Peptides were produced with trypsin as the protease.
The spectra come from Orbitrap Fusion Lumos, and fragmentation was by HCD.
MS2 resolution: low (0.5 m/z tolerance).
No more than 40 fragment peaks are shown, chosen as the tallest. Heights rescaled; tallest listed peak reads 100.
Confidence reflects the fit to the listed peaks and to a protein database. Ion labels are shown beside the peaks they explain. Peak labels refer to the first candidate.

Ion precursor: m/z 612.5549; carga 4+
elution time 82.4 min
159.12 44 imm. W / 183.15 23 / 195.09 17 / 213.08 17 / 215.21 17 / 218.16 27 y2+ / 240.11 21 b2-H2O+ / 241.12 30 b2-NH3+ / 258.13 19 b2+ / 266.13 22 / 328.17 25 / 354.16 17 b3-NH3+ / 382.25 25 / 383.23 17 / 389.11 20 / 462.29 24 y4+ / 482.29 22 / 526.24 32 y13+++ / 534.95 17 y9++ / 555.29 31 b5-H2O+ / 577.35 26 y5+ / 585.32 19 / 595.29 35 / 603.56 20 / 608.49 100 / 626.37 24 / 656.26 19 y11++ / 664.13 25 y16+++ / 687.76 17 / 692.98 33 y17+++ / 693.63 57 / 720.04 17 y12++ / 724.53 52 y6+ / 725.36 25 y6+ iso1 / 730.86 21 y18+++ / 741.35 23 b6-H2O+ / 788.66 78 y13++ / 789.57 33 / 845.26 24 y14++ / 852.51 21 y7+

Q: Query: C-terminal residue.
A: It is lysine (K).

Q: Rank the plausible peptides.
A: QELSDWIHQLESEKFDLMAK
Certainty: high

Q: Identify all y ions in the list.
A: y2, y4, y5, y6, y7, y9, y11, y12, y13, y14, y16, y17 and y18.

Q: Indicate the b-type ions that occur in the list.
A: b2.

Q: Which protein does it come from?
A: Troponin T, slow skeletal muscle (TNNT1, P13805), residues 224 to 243.

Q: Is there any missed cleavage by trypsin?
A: The enzyme failed to cut after K14, giving a count of 1.